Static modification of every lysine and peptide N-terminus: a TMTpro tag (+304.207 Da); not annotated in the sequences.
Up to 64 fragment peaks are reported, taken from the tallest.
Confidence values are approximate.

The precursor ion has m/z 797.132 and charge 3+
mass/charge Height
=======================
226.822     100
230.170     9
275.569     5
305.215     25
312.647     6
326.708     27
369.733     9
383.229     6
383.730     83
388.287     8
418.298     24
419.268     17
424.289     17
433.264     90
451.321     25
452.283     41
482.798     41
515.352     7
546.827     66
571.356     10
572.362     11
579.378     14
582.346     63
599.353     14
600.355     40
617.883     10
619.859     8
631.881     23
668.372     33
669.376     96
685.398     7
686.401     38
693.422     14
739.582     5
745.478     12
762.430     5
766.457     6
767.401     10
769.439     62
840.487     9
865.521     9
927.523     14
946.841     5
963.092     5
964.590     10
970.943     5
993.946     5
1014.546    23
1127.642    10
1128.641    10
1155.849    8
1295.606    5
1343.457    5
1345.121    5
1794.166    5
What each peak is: 451.321 -> y_1 +K, 579.378 -> y_2 +Q, 693.422 -> y_3 +N, 840.487 -> y_4 +F, 927.523 -> y_5 +S, 1014.546 -> y_6 +S, 1127.642 -> y_7 +I, 418.298 -> b_1 +L, 515.352 -> b_2 +P, 326.708 -> b_3(2+) +H, 766.457 -> b_4 +N, 383.730 -> b_4(2+), 865.521 -> b_5 +V, 433.264 -> b_5(2+), 964.590 -> b_6 +V, 482.798 -> b_6(2+), 546.827 -> b_7(2+) +Q, 582.346 -> b_8(2+) +A, 631.881 -> b_9(2+) +V, 305.215 -> tag ion, 1128.641 -> y_7 iso1
Putative IDs:
* LPHNVVQAVISSFNQK: 99%
PTMs: only the fixed ones
Formula: C96[13C]14H179N25[15N]4O29
Calculated monoisotopic mass: 2388.3775 Da
Intensity explained: 49%
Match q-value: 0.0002
Protein's organism: Bdellovibrio bacteriovorus
Observed mass: 2388.374 Da
Order not shown by the fragments: none

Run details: The sample material stems from Bdellovibrio bacteriovorus HD100. Conditions of this sample: strain: HD100 and K-12 MG1655; material: cell pellet; genotype: wild type; medium: Ca/HEPES buffer. Protease for the digest: trypsin. Instrument of acquisition: Orbitrap Fusion Lumos.